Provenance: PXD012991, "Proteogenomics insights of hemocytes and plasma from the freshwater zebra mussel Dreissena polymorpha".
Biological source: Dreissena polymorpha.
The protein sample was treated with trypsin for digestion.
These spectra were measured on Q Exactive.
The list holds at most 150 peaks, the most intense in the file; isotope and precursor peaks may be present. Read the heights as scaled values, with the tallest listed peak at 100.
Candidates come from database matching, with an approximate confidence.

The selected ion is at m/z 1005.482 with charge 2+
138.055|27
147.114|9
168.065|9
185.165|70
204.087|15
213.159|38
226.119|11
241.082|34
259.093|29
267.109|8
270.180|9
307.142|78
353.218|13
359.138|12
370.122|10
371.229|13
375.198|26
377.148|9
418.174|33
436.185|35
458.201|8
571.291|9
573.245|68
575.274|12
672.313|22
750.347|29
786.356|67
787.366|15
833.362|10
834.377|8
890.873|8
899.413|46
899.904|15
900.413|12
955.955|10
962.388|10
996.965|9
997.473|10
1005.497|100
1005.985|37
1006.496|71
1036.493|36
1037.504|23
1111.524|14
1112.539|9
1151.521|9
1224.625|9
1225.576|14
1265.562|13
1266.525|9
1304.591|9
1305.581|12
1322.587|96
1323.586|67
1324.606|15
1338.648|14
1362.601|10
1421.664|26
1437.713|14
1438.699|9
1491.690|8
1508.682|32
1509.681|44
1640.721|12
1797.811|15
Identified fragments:
147.114  y1+
185.165  a2+
213.159  b2+
267.109  internal HE
270.180  b3+
307.142  y2+
353.218  b4-H2O+
371.229  b4+
377.148  internal GTMS
418.174  y3-H2O+
436.185  y3+
571.291  b6-H2O+
573.245  y4+
672.313  y5+
786.356  y6+
787.366  y6+ isotope
890.873  y16-NH3++
899.413  y16++
955.955  y17++
996.965  parent-NH3++
997.473  parent-NH3++ isotope
1036.493  y8+
1037.504  y8+ isotope
1111.524  b11+
1151.521  y9+
1224.625  b12+
1265.562  y10+
1304.591  y11-H2O+
1305.581  y11-NH3+
1322.587  y11+
1323.586  y11+ isotope
1338.648  b13+
1421.664  y12+
1437.713  b14+
1491.690  y13-NH3+
1508.682  y13+
1509.681  y13+ isotope
1797.811  y16+
ID: VIGTMSVGNDHINVHEC(cam)K (prob. 99%)
Molecular formula: C83H136N26O28S2
Bonds covered: 17 of 17
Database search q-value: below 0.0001
Protein: Glyoxylate reductase/hydroxypyruvate reductase (DPMN_168423, A0A9D4F1R7)
Taxon: Dreissena polymorpha
Measured neutral mass: 2008.949 Da